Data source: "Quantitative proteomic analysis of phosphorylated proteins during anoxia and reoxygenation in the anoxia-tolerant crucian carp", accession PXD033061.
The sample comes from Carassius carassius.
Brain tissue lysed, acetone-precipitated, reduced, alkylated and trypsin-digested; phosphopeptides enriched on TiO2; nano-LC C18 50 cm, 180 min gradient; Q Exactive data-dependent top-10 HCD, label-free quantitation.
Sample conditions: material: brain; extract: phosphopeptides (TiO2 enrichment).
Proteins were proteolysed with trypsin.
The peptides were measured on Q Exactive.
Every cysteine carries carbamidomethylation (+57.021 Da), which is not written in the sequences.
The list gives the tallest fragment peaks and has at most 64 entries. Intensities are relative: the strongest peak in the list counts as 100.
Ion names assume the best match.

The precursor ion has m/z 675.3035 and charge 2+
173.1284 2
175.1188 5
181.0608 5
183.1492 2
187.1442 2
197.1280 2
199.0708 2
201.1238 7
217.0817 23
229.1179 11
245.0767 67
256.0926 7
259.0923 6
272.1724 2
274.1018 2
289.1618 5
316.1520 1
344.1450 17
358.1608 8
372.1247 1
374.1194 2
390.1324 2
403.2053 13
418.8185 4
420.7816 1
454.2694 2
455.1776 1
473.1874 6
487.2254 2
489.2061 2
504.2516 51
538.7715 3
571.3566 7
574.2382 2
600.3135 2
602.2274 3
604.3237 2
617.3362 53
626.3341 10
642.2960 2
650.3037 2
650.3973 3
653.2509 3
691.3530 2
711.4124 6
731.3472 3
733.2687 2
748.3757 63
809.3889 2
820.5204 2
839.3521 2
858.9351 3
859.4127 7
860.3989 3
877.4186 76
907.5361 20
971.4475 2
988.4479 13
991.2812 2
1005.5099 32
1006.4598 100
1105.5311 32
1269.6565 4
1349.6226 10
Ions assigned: y1 +R 175.1188 | y2 +N 289.1618 | y3 +N 403.2053 | y4 +T 504.2516 | y5 +L 617.3362 | y6 +M 748.3757 | y7 +E 877.4186 | y8 +E 1006.4598 | y9 +V 1105.5311 | b2 +DE 245.0767 | b3 +V 344.1450 | b4 +E 473.1874 | b5 +E 602.2274 | b6 +M 733.2687 | y4-NH3 487.2254 | y5-NH3 600.3135 | y6-NH3 731.3472 | y7-H2O 859.4127 | y7-NH3 860.3989 | y8-H2O 988.4479 | b4-H2O 455.1776 | a2 217.0817 | a3 316.1520 | a5 574.2382 | internal EV-CO 201.1238 | internal EV 229.1179 | internal EE 259.0923 | internal EVE 358.1608 | internal EEM-H2O 372.1247 | internal EEM 390.1324
Hits:
1. DEVEEMLTNNR | 99%
Mods: none; Calculated mass: 1348.5929 Da; Error: -0.3 ppm; Share of listed intensity explained: 79%; Bond coverage: 9 of 10; Peptide ends: one end was not made by the enzyme; Order not shown by the fragments: D1-E2